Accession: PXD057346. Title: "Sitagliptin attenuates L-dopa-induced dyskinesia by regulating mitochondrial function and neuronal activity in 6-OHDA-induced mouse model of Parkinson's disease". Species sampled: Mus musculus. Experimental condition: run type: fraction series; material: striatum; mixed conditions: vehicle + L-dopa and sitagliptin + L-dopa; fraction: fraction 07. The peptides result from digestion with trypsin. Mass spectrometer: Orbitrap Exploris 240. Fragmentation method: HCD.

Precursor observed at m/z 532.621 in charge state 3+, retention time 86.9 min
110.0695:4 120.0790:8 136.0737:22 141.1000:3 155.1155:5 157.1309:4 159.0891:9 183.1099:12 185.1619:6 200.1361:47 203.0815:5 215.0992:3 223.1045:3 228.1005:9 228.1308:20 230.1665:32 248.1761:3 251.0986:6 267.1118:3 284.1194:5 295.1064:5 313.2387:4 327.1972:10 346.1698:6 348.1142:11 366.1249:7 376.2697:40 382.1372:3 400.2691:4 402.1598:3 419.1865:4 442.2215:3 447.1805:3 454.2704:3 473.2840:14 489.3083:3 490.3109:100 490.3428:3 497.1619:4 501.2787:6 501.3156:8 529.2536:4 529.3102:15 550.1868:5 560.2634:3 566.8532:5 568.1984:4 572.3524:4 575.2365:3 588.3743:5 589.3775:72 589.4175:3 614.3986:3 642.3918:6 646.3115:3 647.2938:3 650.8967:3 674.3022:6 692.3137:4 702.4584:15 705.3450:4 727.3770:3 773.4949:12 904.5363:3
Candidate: NLVDSYMAIVNK(tmt), 99%
PTMs: a TMT 6/10/11-plex tag on K12; Formula: C68[13C]4H119N16[15N]O21S; Calculated monoisotopic mass: 1594.8592 Da; Backbone bonds with an ion: 10 of 11; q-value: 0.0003; Source protein: Dynamin-1 (Dnm1, P39053); Protein positions: 664-675; Organism: Mus musculus
Peak assignments: 136.0737 -> imm Y, 200.1361 -> a2, 203.0815 -> int MA, 215.0992 -> int VD, 223.1045 -> int SY-CO, 228.1308 -> b2, 230.1665 -> cleaved tag, 251.0986 -> int SY, 267.1118 -> int YM-CO, 295.1064 -> int YM, 327.1972 -> b3, 348.1142 -> int DSY-H2O, 366.1249 -> int DSY, 376.2697 -> y1, 382.1372 -> int SYM, 442.2215 -> b4, 473.2840 -> y2-NH3, 490.3109 -> y2, 497.1619 -> int DSYM, 529.2536 -> b5, 572.3524 -> y3-NH3, 589.3775 -> y3, 674.3022 -> b6-H2O, 692.3137 -> b6, 702.4584 -> y4, 773.4949 -> y5, 904.5363 -> y6